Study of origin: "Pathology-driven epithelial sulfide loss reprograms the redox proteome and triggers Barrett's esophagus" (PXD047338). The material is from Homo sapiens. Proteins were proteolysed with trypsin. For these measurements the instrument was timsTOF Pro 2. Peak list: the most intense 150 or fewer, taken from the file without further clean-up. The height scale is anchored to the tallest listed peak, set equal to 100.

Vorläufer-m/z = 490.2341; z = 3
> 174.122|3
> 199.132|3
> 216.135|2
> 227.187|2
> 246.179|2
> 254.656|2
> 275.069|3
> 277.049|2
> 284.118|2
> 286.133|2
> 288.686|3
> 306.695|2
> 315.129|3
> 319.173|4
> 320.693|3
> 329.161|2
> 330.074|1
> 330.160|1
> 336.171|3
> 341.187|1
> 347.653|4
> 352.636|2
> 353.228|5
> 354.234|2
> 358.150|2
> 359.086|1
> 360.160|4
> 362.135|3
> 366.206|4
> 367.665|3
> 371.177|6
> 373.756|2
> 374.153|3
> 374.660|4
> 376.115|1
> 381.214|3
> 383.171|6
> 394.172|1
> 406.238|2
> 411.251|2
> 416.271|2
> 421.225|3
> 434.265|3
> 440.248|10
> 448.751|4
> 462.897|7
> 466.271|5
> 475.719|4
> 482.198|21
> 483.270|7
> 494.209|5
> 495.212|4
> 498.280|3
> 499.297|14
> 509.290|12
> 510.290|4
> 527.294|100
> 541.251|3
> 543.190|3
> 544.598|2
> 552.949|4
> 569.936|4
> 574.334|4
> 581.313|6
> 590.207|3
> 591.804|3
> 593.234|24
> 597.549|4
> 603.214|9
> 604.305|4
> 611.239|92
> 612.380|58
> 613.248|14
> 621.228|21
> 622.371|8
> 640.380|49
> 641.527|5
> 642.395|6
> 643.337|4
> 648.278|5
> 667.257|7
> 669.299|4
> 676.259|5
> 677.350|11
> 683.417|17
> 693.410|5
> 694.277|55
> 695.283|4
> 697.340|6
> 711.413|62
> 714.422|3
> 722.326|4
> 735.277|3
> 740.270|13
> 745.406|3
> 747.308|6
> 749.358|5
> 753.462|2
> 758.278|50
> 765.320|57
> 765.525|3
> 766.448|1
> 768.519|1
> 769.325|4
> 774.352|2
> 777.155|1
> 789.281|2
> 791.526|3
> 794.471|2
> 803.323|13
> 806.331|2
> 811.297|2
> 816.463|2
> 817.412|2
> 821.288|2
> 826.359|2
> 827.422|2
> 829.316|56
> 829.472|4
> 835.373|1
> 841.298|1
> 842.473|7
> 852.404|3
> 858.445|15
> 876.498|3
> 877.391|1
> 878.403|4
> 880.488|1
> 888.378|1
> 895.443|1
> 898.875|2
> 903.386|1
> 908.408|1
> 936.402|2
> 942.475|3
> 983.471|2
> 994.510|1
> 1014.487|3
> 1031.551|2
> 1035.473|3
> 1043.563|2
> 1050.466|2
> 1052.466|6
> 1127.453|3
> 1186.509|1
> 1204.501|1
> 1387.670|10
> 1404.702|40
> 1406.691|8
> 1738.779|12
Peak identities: y3 at 319.173, y4 at 482.198, y5 at 611.239, y6 at 758.278, y7 at 829.316, b3 at 353.228, b5 at 527.294, b6 at 640.380, b6++ at 320.693, b7 at 711.413, b8 at 858.445, y5-H2O at 593.234, y6-CH4SO at 694.277, y6-H2O at 740.270, y7-CH4SO at 765.320, y7-H2O at 811.297, y8-CH4SO at 878.403, y10-CH4SO at 1052.466, y12-NH3++ at 648.278, b5-H2O at 509.290, b6-H2O at 622.371, b7-H2O at 693.410, a5 at 499.297, a6 at 612.380, a7 at 683.417, b3 13C at 354.234, b5-H2O 13C at 510.290, y6-CH4SO 13C at 695.283
Assignment: RPVSSIAM(+15.99)EM(+31.99)SGR
How sure: good, 90%
Error: -0.4 ppm
Bonds covered: 7 of 12
Species: Homo sapiens
Neutral mass: 1467.680 Da